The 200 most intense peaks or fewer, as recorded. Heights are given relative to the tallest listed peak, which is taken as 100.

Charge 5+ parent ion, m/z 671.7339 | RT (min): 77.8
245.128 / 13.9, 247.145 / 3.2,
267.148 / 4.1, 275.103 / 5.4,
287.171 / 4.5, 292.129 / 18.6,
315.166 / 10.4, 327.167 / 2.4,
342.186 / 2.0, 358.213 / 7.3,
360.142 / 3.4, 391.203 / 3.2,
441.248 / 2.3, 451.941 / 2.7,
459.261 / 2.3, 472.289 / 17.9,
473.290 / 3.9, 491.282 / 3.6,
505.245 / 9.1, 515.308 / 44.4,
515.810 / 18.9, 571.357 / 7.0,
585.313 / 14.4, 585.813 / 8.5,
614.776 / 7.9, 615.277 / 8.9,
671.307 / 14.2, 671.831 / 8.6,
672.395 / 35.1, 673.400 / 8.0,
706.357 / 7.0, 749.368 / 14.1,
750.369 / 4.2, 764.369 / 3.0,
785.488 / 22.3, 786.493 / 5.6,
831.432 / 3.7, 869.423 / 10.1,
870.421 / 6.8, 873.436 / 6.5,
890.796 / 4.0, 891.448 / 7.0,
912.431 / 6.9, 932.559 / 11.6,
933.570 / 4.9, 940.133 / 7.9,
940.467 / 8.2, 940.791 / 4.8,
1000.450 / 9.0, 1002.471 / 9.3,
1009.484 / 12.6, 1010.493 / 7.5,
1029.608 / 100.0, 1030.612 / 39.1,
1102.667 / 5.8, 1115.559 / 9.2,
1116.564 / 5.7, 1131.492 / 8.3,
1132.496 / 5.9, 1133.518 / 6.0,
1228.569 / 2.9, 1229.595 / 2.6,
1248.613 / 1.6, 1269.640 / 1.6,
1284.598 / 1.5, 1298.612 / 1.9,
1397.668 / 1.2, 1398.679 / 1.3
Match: YQVFFFGTHETAFLGPKDLFPYEESKEK
Certainty: 90%
Bond coverage: 6 of 27 | From protein: Hepatoma-derived growth factor (Hdgf, P51859) | Protein positions: 45-72 | Species: Mus musculus | Precursor neutral mass: 3353.633 Da | Residues the ladder does not order: Y1-Q2, V3-D18, L19-F20, S25-K28
Ions assigned: 491.28 is y4, 749.37 is y6 +EE, 912.43 is y7 +Y, 1009.48 is y8 +P, 505.25 is y8++, 1269.64 is y10 +LF, 292.13 is b2 +YQ, 869.42 is b22+++, 275.10 is b2-NH3, 750.37 is y6 M+1, 1010.49 is y8 M+1

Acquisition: This one is from Mus musculus. The sample: material: nuclear extract; extract: GFP-trap immunoprecipitate. enzyme=trypsin. MS2 spectra: HCD, acquired on Q Exactive HF-X.